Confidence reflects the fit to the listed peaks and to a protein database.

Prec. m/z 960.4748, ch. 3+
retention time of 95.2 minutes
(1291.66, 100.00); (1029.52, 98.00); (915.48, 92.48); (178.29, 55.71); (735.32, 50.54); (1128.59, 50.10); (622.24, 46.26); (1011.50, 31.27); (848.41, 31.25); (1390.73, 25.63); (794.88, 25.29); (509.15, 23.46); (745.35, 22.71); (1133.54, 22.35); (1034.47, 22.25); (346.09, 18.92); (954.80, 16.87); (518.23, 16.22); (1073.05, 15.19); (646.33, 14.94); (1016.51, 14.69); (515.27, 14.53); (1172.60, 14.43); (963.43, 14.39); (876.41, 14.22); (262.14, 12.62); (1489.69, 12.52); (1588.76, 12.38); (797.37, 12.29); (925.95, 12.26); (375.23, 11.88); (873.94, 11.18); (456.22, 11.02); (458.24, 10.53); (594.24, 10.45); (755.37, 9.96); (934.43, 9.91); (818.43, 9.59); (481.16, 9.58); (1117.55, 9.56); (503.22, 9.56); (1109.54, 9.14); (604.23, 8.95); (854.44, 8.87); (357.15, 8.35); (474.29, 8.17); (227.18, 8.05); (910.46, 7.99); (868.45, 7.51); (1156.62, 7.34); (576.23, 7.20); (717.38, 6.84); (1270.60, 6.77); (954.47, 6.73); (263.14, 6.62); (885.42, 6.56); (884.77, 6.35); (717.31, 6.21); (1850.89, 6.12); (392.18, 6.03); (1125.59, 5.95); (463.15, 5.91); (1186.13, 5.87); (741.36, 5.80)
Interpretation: N(+0.98)DDYLILDAVNNQVYVNPTNEVIDK - 99%
Mods: deamidation on N1; Mass error: +5.3 ppm; Share of listed intensity explained: 72%; Backbone bonds with an ion: 18 of 24; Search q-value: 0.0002
Annotation: 227.18 -> internal-LI, 262.14 -> y2, 263.14 -> internal-VY, 346.09 -> b3, 357.15 -> internal-NNQ, 375.23 -> y3, 392.18 -> internal-DYL, 456.22 -> internal-VNNQ, 458.24 -> y8^2+, 474.29 -> y4, 481.16 -> a4, 509.15 -> b4, 515.27 -> y9^2+, 594.24 -> a5, 604.23 -> b5-H2O, 622.24 -> b5, 646.33 -> y11^2+, 717.31 -> b6-H2O, 717.38 -> y6, 735.32 -> b6, 818.43 -> y7, 848.41 -> b7, 873.94 -> y15^2+, 915.48 -> y8, 954.47 -> prec-H2O^3+, 954.80 -> prec-NH3^3+, 963.43 -> b8, 1016.51 -> y18^2+, 1029.52 -> y9, 1034.47 -> b9, 1073.05 -> y19^2+, 1128.59 -> y10, 1133.54 -> b10, 1186.13 -> y21^2+, 1291.66 -> y11, 1390.73 -> y12, 1489.69 -> b13, 1588.76 -> b14, 1850.89 -> b16

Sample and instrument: The sample analysed here came from Escherichia coli. The sample: fraction: peptide SEC fraction 7. Enzyme: trypsin. Peptides were fragmented with HCD and the spectra were recorded on Orbitrap Fusion Lumos.